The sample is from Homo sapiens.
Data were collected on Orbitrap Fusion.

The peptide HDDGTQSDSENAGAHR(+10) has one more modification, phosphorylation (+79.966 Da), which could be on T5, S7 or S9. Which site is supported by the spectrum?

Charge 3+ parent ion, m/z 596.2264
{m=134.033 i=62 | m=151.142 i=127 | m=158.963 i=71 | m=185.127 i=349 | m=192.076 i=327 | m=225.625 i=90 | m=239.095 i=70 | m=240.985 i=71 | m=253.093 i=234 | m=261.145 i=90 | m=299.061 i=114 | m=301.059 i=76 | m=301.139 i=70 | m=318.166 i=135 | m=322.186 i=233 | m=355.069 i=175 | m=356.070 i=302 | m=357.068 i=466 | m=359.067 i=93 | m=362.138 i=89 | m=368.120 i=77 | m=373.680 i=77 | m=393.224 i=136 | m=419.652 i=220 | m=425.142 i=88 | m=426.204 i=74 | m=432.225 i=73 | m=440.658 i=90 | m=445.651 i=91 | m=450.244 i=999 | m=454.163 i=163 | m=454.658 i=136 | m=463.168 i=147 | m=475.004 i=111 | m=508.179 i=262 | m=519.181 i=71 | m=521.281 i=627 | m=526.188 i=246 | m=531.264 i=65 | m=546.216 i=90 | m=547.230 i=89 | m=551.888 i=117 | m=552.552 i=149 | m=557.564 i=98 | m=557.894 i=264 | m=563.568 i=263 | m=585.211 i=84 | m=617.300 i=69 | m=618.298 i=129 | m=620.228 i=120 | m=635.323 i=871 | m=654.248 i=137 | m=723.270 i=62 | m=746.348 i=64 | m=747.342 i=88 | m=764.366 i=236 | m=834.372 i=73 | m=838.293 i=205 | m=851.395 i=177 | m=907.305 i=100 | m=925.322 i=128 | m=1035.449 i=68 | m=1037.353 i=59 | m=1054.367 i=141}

The site is S7: HDDGTQS(ph)DSENAGAHR(+10). Agreement with b(5) at 526.188 and b(6) at 654.248 is found for S7 but not for T5. y(8)^2 at 426.204 and y(8) at 851.395: consistent with S7, not with S9.

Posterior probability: 98%
Annotation:
185.127,y(1)
322.186,y(2)
393.224,y(3)
450.244,y(4)
225.625,y(4)^2
521.281,y(5)
261.145,y(5)^2
635.323,y(6)
318.166,y(6)^2
764.366,y(7)
851.395,y(8)
426.204,y(8)^2
253.093,b(2)
368.120,b(3)
425.142,b(4)
526.188,b(5)
654.248,b(6)
618.298,y(6)-NH3
746.348,y(7)-H2O
747.342,y(7)-NH3
373.680,y(7)-H2O^2
834.372,y(8)-NH3
1035.449,y(10)-H3PO4
508.179,b(5)-H2O
723.270,b(7)-H3PO4
362.138,b(7)-H3PO4^2
838.293,b(8)-H3PO4
419.652,b(8)-H3PO4^2
925.322,b(9)-H3PO4
463.168,b(9)-H3PO4^2
1054.367,b(10)-H3PO4
620.228,b(12)-H3PO4^2
563.568,p-H3PO4^3